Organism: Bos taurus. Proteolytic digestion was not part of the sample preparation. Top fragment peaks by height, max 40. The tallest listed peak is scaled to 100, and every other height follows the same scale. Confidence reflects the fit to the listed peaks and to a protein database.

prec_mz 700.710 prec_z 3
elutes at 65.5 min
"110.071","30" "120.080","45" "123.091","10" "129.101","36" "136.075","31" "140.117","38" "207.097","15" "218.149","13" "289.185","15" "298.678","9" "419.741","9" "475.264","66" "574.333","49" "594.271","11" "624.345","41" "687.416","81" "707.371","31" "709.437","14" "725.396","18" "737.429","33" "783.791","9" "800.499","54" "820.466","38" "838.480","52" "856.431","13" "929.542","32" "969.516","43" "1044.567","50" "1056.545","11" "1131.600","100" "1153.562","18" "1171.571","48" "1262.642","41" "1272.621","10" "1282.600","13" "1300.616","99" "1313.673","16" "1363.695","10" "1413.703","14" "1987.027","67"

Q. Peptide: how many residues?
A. 18 amino acid residues.

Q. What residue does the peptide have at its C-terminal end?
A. Lysine, symbol K.

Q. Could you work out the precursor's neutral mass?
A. Subtract 1.00728 from the m/z and multiply the result by 3: 2099.108 Da.

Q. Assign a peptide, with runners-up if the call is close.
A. IPREQLTMSDELLVWAAK
Probability correct: 99%

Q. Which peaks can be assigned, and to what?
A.
129.101,y1-H2O
218.149,y2
289.185,y3
419.741,b7++
475.264,y4
574.333,y5
624.345,b5
687.416,y6
709.437,a6
725.396,PREQLT internal
737.429,b6
800.499,y7
820.466,b7-H2O
838.480,b7
929.542,y8
969.516,b8
1044.567,y9
1056.545,b9
1131.600,y10
1153.562,b10-H2O
1171.571,b10
1262.642,y11
1272.621,a11
1282.600,b11-H2O
1300.616,b11
1363.695,y12
1413.703,b12
1987.027,y17

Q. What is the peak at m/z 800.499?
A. The ion observed at m/z 800.499 is y7. It represents the last 7 residues (LLVWAAK), charge 1+.

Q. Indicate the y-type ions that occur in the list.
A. y2, y3, y4, y5, y6, y7, y8, y9, y10, y11, y12 and y17.